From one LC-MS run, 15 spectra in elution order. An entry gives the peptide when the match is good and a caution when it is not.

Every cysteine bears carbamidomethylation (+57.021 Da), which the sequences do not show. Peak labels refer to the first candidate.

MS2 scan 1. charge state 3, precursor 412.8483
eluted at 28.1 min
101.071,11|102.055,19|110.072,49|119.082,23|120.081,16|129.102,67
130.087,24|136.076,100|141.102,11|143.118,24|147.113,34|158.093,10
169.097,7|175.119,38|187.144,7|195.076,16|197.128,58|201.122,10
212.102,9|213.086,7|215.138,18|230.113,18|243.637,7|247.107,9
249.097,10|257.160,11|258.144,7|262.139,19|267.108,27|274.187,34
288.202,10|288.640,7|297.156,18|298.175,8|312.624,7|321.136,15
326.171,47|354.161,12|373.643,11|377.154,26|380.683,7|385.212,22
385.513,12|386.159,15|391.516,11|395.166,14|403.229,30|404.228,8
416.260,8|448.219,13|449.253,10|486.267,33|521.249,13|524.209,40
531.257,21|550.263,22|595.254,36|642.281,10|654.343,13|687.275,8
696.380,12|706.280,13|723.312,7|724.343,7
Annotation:
ion	m/z
y1 +R	175.119
y2 +V	274.187
y3 +E	403.229
y4 +M[+15.9949]	550.263
b2 +HE	267.108
b3 +Q	395.166
b4 +E	524.209
b5 +Y	687.275
y1-NH3	158.093
y2-NH3	257.160
y4-CH4SO	486.267
b2-H2O	249.097
b3-H2O	377.154
p-CH4SO 3+	391.516
immonium Q	101.071
immonium E	102.055
immonium H	110.072
immonium Y	136.076
Candidates, best first:
1. HEQEYM[+15.9949]EVR (confidence 99%)

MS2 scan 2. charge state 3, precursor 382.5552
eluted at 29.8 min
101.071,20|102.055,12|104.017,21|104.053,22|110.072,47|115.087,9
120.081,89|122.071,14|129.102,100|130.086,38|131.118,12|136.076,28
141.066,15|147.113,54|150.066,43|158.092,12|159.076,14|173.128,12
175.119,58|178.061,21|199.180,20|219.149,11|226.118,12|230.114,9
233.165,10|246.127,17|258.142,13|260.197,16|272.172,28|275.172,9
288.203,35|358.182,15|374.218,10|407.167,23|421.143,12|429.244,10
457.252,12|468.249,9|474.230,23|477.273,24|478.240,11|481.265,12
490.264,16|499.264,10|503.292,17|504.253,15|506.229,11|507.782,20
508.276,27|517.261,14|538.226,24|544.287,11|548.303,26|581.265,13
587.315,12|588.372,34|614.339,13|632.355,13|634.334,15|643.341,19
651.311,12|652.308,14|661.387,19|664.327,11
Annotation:
ion	m/z
y1 +K	147.113
y2 +Q	275.172
y5 +ATT	548.303
y6 +L	661.387
y1-H2O	129.102
y1-NH3	130.086
y2-NH3	258.142
y9-H2O 2+	507.782
y9-NH3 2+	508.276
b4-NH3	468.249
immonium Q	101.071
Candidates, best first:
1. LQDKLATTQK (confidence 99%)

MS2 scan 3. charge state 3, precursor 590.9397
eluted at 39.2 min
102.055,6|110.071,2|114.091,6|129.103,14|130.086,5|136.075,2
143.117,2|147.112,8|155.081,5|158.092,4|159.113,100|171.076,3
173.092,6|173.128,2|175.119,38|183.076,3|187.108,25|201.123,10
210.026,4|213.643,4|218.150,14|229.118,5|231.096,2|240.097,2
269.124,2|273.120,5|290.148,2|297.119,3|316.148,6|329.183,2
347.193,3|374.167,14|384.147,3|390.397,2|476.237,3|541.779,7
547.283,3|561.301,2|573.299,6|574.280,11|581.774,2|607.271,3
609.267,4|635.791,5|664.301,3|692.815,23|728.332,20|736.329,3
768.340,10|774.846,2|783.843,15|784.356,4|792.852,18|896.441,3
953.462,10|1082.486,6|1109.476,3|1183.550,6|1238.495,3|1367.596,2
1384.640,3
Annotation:
ion	m/z
y1 +K	147.112
y2 +A	218.150
y3 +E	347.193
y4 +E	476.237
y6 +YE	768.340
y7 +K	896.441
y8 +G	953.462
y9 +E	1082.486
y10 +T	1183.550
y11 2+ +S	635.791
y12 2+ +G	664.301
y13 +G	1384.640
y13 2+	692.815
y14 2+ +A	728.332
y15 2+ +E	792.852
b2 +SV	187.108
b3 +E	316.148
y1-H2O	129.103
y1-NH3	130.086
y2-NH3	201.123
y3-H2O	329.183
y13-NH3	1367.596
y15-H2O 2+	783.843
a2	159.113
internal-VE	229.118
internal-TE	231.096
internal-AGGS	273.120
immonium E	102.055
immonium Y	136.075
Candidates, best first:
1. SVEAGGSTEGKYEEEAK (confidence 99%)

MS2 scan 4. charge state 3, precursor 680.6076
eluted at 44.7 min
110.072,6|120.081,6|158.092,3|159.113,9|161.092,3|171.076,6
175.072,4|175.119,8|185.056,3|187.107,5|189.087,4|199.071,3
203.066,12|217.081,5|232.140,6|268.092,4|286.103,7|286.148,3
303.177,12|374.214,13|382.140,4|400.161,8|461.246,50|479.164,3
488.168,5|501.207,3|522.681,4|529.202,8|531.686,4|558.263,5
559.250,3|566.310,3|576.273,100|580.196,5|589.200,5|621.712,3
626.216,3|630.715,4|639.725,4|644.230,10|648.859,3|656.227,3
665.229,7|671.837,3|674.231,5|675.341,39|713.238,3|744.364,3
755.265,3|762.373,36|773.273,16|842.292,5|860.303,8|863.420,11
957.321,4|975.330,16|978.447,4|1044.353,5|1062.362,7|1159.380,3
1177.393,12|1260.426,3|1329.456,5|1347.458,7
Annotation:
ion	m/z
y1 +R	175.119
y2 +G	232.140
y3 +A	303.177
y4 +A	374.214
y5 +S	461.246
y6 +D	576.273
y7 +V	675.341
y8 +S	762.373
y9 +T	863.420
y10 +D	978.447
b3 +FDH	400.161
b4 +E	529.202
b5 +D	644.230
b6 +E	773.273
b7 +S	860.303
b8 +D	975.330
b8 2+	488.168
b9 +S	1062.362
b9 2+	531.686
b10 +D	1177.393
b10 2+	589.200
b11 2+ +T	639.725
y1-NH3	158.092
y3-NH3	286.148
y6-H2O	558.263
y6-NH3	559.250
y8-H2O	744.364
b5-H2O	626.216
b6-H2O	755.265
b7-H2O	842.292
b8-H2O	957.321
b8-H2O 2+	479.164
b9-H2O	1044.353
b9-H2O 2+	522.681
b10-H2O	1159.380
b10-H2O 2+	580.196
b11-H2O	1260.426
b11-H2O 2+	630.715
b12-H2O	1347.458
b12-H2O 2+	674.231
a4	501.207
internal-SV-CO	159.113
internal-TS-CO	161.092
internal-TS-H2O	171.076
internal-SD-CO	175.072
internal-SD-H2O	185.056
internal-SV	187.107
internal-TS	189.087
internal-ES-H2O	199.071
internal-SD	203.066
internal-ES	217.081
immonium H	110.072
immonium F	120.081
Candidates, best first:
1. FDHEDESDSDTSVDSAAGR (confidence 99%)

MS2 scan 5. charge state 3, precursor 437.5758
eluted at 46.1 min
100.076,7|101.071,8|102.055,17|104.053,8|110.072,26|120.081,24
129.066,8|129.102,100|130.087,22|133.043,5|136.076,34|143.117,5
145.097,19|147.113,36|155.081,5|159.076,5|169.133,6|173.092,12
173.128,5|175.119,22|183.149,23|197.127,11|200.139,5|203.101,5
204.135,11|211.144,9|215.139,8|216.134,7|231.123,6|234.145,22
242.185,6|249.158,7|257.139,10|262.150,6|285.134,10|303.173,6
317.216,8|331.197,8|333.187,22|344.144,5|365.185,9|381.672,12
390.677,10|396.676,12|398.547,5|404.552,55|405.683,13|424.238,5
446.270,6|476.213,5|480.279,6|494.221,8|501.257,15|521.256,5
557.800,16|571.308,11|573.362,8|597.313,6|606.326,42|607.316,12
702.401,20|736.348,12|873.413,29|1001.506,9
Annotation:
ion	m/z
y1 +K	147.113
y2 +S	234.145
y3 +M	365.185
y5 +LE	607.316
y6 +E	736.348
y7 +H	873.413
y8 +K	1001.506
y8 2+	501.257
y9 2+ +L	557.800
y10 2+ +P	606.326
y10 3+	404.552
b2 +VP	197.127
y1-H2O	129.102
y1-NH3	130.087
y2-H2O	216.134
y4-H2O	476.213
b4-NH3 2+	211.144
a2	169.133
immonium E	102.055
immonium M	104.053
immonium H	110.072
Candidates, best first:
1. VPLKHELEMSK (confidence 99%)

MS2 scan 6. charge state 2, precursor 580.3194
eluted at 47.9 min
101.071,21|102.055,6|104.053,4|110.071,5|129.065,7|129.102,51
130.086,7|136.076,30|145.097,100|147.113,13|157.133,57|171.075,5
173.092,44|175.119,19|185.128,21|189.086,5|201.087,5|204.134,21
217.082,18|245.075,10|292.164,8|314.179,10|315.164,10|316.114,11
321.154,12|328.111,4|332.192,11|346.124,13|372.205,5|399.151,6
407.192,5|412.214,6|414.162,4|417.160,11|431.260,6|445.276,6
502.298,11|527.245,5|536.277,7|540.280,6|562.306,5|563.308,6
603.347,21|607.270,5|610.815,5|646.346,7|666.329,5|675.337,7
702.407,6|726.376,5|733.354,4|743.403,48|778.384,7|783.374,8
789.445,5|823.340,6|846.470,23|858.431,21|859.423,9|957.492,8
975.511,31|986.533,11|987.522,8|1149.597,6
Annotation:
ion	m/z
y1 +K	147.113
y4 +QGV	431.260
y5 +A	502.298
y6 +T	603.347
y7 +V	702.407
y8 +S	789.445
y9 +G	846.470
y10 +E	975.511
b2 +AI	185.128
y1-H2O	129.102
y1-NH3	130.086
y10-H2O	957.492
a2	157.133
immonium Q	101.071
immonium E	102.055
Candidates, best first:
1. AIEGSVTAQGVK (confidence 99%)
Probable co-eluting peptide: TATDEAYKDPSNLQGK, charge 3, m/z 579.95; its peaks: b2 173.092, y2 204.134, y3 332.192, y4 445.276, y7 743.403, y8 858.431, y9 986.533, y10 1149.597

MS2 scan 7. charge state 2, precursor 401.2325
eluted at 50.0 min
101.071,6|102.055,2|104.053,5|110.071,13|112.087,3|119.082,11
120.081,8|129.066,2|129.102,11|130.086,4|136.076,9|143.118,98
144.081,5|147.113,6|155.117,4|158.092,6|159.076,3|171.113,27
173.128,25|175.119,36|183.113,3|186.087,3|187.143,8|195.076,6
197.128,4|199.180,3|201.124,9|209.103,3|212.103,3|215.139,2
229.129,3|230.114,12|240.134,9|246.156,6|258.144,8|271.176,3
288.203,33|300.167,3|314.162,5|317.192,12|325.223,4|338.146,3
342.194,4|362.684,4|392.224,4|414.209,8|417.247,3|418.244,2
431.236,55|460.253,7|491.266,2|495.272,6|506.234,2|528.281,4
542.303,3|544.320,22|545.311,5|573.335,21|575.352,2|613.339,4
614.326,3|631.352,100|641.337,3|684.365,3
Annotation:
ion	m/z
y1 +R	175.119
y2 +A	246.156
y3 +A	317.192
y4 +N	431.236
y5 +L	544.320
y6 +S	631.352
b2 +GL	171.113
b3 +S	258.144
y1-NH3	158.092
y2-NH3	229.129
y3-NH3	300.167
y4-NH3	414.209
y6-H2O	613.339
y6-NH3	614.326
b3-H2O	240.134
a2	143.118
p-H2O 2+	392.224
internal-LS-CO	173.128
internal-LS-H2O	183.113
internal-NA	186.087
internal-LS	201.124
immonium R-NH3	112.087
Candidates, best first:
1. GLSLNAAR (confidence 99%)

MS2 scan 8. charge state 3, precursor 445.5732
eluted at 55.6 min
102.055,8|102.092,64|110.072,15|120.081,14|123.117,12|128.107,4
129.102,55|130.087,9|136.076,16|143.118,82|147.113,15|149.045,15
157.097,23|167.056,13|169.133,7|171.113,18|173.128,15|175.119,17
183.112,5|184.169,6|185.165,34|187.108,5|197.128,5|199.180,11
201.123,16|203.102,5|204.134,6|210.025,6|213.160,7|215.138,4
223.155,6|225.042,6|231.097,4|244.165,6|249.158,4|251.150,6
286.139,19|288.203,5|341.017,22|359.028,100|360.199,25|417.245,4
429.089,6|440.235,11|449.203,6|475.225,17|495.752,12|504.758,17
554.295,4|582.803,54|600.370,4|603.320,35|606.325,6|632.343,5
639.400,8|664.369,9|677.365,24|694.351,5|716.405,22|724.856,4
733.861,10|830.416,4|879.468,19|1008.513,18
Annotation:
ion	m/z
y1 +R	175.119
y3 +GQ	360.199
y4 +D	475.225
y5 +K	603.320
y6 +I	716.405
y7 +Y	879.468
y7 2+	440.235
y8 +E	1008.513
y8 2+	504.758
y9 2+ +V	554.295
y10 2+ +G	582.803
y11 2+ +V	632.343
b2 +AV	171.113
y8-H2O 2+	495.752
a2	143.118
internal-GVE	286.139
internal-GVEY	449.203
immonium E	102.055
immonium Y	136.076
Candidates, best first:
1. AVGVEYIKDGQR (confidence 99%)

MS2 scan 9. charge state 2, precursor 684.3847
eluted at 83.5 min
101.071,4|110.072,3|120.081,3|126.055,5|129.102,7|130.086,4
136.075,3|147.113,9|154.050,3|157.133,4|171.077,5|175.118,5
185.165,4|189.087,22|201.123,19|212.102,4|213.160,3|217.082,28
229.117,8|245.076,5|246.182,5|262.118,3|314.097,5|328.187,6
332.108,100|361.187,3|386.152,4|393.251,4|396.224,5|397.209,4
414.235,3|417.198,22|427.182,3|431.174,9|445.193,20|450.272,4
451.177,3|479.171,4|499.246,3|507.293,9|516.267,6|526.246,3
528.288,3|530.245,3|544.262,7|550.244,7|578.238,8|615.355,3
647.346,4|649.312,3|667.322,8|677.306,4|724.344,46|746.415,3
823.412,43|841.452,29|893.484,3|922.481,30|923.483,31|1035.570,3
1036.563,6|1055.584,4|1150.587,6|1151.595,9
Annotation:
ion	m/z
y1 +R	175.118
y5	615.355
y7 +PE	841.452
y9 +TL	1055.584
b4	414.235
b4-H2O	396.224
b4-NH3	397.209
a2	157.133
immonium Q	101.071
Candidates, best first:
1. AIQTLPEALQQR (confidence 90%)

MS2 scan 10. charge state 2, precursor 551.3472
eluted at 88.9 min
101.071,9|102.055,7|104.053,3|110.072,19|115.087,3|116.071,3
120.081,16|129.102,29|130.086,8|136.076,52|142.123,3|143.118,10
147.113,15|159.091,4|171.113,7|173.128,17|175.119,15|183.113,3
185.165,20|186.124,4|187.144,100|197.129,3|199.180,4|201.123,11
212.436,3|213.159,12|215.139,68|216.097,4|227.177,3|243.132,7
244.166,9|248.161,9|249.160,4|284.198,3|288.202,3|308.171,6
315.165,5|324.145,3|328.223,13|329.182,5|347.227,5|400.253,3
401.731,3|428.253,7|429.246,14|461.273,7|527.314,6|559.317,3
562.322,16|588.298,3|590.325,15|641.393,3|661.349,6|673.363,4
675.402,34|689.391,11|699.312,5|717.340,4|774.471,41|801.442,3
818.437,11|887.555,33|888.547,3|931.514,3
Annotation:
ion	m/z
y1 +K	147.113
y2 +T	248.161
y3 +V	347.227
y4 +N	461.273
y5 +T	562.322
y6 +L	675.402
y7 +V	774.471
y8 +I	887.555
b2 +TL	215.139
b3 +I	328.223
y1-H2O	129.102
y1-NH3	130.086
b2-H2O	197.129
a2	187.144
internal-VT-CO	173.128
internal-VT-H2O	183.113
internal-IV-CO	185.165
internal-LI-CO	199.180
internal-VT	201.123
internal-IV	213.159
internal-TN	216.097
internal-LI	227.177
internal-TNV	315.165
internal-LTN	329.182
internal-VLTN	428.253
Candidates, best first:
1. TLIVLTNVTK (confidence 99%)

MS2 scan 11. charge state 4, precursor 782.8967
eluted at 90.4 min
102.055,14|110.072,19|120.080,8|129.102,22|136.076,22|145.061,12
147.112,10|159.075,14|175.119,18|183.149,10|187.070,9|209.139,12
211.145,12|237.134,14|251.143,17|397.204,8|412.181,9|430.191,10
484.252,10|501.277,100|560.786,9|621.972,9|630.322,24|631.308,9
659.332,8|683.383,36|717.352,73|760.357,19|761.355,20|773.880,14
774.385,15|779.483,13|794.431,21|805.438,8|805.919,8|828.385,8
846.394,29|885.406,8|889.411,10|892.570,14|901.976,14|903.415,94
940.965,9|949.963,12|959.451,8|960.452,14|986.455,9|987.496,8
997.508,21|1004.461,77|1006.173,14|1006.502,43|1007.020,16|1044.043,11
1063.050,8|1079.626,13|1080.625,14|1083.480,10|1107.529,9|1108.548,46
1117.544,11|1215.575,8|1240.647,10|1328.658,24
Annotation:
ion	m/z
y1 +R	175.119
y4 +PQT	501.277
y4 2+	251.143
y5 +E	630.322
y6 +S	717.352
y7 +E	846.394
y8 +G	903.415
y9 +T	1004.461
y10 +L	1117.544
b2 +IP	211.145
b4 +AD	397.204
b7 +LRI	779.483
b8 +I	892.570
b19 2+	1006.502
b20 2+ +L	1063.050
y4-NH3	484.252
y7-H2O	828.385
y8-H2O	885.406
y9-H2O	986.455
b19-H2O 2+	997.508
a2	183.149
internal-SA	159.075
internal-AD	187.070
immonium E	102.055
Candidates, best first:
1. IPADLRIISANGCKVDNSSLTGESEPQTR (confidence 90%)

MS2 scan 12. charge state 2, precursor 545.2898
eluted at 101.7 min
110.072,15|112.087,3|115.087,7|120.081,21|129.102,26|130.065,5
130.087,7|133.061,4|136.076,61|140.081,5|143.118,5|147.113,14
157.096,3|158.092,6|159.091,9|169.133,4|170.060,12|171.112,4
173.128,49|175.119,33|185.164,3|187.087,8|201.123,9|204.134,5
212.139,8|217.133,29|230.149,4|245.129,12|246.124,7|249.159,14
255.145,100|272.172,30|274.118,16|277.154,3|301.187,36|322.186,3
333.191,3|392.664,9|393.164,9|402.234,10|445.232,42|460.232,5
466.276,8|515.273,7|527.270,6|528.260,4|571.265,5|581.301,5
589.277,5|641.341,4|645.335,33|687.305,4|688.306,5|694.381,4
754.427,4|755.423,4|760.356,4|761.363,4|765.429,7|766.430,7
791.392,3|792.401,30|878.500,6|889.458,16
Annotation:
ion	m/z
y1 +K	147.113
y2 +G	204.134
y3 +P	301.187
y4 +T	402.234
y6 +GW	645.335
y7 +F	792.401
y8 +P	889.458
y8 2+	445.232
b2 +SL	201.123
y1-H2O	129.102
y1-NH3	130.087
a2	173.128
internal-PFGWT	589.277
immonium F	120.081
immonium W	159.091
Candidates, best first:
1. SLPFGWTPGK (confidence 99%)

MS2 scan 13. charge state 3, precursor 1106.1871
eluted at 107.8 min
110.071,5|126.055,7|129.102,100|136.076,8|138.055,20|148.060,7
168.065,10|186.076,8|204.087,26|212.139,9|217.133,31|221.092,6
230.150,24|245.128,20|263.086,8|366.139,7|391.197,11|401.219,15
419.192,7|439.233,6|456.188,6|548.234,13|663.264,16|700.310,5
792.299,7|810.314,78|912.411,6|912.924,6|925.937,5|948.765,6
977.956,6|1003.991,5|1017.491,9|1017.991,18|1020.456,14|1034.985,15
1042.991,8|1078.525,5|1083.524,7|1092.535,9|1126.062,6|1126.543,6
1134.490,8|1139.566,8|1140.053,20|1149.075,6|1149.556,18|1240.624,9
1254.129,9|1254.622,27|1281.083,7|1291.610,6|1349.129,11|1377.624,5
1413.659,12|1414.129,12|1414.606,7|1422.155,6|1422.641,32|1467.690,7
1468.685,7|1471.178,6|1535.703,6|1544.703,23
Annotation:
ion	m/z
y1 +E	148.060
y2 +D	263.086
y7	810.314
y9 +PL	1020.456
y10 +N	1134.490
y13 +PHV	1467.690
y25 2+	1422.155
b2 +TK	230.150
b20 2+	1149.075
b22 2+ +PL	1254.129
y7-H2O	792.299
y27-NH3 2+	1535.703
b2-H2O	212.139
b8-NH3	912.411
b19-NH3 2+	1083.524
b20-H2O 2+	1140.053
internal-PTGY	419.192
internal-PWGD	456.188
internal-PTGYE	548.234
internal-PTGYED	663.264
internal-PFPWGD	700.310
immonium H	110.071
immonium Y	136.076
y13 isotope	1468.685
Candidates, best first:
1. TKPFPWGDGNHTLFHNPHVNPLPTGYEDE (confidence 90%)

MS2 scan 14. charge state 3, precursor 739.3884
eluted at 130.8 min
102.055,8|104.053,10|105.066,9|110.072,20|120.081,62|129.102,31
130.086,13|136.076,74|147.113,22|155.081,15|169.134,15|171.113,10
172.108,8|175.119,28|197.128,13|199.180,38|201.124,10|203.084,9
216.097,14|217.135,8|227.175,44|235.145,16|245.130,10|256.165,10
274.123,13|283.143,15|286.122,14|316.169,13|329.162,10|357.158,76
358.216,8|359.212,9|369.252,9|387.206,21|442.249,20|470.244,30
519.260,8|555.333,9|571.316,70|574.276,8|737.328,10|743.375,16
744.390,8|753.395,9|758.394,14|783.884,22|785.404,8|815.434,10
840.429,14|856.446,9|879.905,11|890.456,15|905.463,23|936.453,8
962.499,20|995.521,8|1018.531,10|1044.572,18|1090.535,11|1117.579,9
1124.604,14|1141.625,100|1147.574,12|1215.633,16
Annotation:
ion	m/z
y1 +K	147.113
b6	743.375
b7 +F	890.456
b9 +IN	1117.579
y1-H2O	129.102
y1-NH3	130.086
immonium E	102.055
immonium H	110.072
immonium F	120.081
immonium Y	136.076
Candidates, best first:
1. NFRLPDFINPVHYDLEVK (confidence 60%)

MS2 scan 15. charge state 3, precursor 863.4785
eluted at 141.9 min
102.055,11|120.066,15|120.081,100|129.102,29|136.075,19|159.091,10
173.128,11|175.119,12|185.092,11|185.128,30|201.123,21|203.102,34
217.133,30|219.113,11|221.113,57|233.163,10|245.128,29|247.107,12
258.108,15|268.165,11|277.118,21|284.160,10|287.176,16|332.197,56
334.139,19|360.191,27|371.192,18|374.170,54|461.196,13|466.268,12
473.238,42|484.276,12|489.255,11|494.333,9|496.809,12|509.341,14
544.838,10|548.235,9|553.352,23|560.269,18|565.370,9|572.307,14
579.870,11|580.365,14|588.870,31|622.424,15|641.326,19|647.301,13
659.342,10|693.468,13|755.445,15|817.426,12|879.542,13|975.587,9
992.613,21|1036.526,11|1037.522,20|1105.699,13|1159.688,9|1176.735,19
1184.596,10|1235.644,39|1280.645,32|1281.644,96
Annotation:
ion	m/z
y1 +T	120.066
y2 +T	221.113
b2 +QE	258.108
b3 +L	371.192
b4 +L	484.276
b9	992.613
b9 2+	496.809
b10 +L	1105.699
b10 2+	553.352
b11 +A	1176.735
b11 2+	588.870
b14 2+ +FEG	755.445
y1-H2O	102.055
y2-H2O	203.102
b4-H2O	466.268
b9-NH3	975.587
b10-NH3 2+	544.838
b11-H2O 2+	579.870
b11-NH3 2+	580.365
internal-PAV	268.165
internal-LAF	332.197
internal-FEG	334.139
internal-PFE	374.170
internal-PFEV	473.238
internal-PAVIL	494.333
internal-PAVILA	565.370
internal-PFEVV	572.307
immonium F	120.081
Candidates, best first:
1. QELLKPAVILAFEGISSPFEVVTT (confidence 90%)

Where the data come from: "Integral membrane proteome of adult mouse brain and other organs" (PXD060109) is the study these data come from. The sample comes from Mus musculus. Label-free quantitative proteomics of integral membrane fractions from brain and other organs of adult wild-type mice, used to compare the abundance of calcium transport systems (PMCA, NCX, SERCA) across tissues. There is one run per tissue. The sample: genotype: wild type; material: intestine; extract: integral membrane fraction (carbonate-extracted); time: adult. The proteins had been digested by trypsin.